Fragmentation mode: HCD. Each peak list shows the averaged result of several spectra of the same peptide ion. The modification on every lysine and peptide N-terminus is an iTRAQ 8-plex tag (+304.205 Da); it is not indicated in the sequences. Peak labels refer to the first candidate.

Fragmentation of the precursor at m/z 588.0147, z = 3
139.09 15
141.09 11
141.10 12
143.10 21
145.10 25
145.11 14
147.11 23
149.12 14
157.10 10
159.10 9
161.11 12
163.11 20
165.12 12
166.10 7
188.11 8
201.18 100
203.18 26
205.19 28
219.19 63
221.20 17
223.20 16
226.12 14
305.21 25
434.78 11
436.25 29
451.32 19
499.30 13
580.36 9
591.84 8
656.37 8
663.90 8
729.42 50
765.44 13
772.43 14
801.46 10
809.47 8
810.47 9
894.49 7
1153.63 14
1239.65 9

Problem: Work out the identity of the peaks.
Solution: 451.32 = y1 +K, 580.36 = y2 +E, 765.44 = y4 +GQ, 894.49 = y5 +E, 663.90 = y6^2 +K, 436.25 = b1 +M, 434.78 = b2^2 +K, 499.30 = b3^2 +E, 591.84 = b5^2 +GQ, 656.37 = b6^2 +E, 305.21 = cleaved tag

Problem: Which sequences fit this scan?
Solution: MKEGQEK (0.99)